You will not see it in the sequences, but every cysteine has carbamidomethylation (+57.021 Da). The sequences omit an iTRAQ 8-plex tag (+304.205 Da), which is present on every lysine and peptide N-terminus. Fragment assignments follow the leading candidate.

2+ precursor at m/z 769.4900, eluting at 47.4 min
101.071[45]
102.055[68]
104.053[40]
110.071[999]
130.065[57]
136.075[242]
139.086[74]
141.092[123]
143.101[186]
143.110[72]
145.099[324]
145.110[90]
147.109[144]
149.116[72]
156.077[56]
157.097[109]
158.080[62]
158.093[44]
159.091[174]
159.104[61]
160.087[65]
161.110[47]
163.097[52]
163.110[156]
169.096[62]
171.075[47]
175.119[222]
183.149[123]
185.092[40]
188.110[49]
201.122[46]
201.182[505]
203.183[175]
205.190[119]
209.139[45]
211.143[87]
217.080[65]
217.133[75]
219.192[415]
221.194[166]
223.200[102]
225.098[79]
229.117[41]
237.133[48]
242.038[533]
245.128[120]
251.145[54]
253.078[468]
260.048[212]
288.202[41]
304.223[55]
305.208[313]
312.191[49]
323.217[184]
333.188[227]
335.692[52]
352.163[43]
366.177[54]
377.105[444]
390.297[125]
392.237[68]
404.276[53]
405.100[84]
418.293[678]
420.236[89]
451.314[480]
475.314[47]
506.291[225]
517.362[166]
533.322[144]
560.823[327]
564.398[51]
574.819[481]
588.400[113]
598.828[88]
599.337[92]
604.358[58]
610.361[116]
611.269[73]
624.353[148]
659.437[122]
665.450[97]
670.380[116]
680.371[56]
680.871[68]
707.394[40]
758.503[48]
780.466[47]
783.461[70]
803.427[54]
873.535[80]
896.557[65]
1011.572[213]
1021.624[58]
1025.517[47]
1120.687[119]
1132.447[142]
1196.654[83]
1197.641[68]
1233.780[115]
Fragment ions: 451.314 y1+ | 564.398 y2+ | 665.450 y3+ | 780.466 y4+ | 1021.624 y7+ | 1120.687 y8+ | 418.293 b1+ | 517.362 b2+ | 588.400 b3+ | 659.437 b4+ | 758.503 b5+ | 873.535 b6+ | 390.297 a1+
Hits:
#1 IVAAVDTIK (99%)
Formula: C56[13C]14H124N16[15N]2O19
Monoisotopic mass: 1536.9701 Da
Share of listed intensity explained: 15%
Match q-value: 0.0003
Protein match: Phosphoglycerate kinase (C7M84_020149, A0A423SCY3)
Organism: Penaeus vannamei
Precursor neutral mass: 1536.965 Da
Residues whose order the peaks leave open: none

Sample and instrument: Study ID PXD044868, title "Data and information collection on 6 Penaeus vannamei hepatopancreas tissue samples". The sample under study is from Penaeus vannamei. Sample conditions: material: hepatopancreas; treatment: white spot syndrome virus infection; time: 12 h post infection. Digestion was done with trypsin. For these measurements the instrument was Q Exactive HF.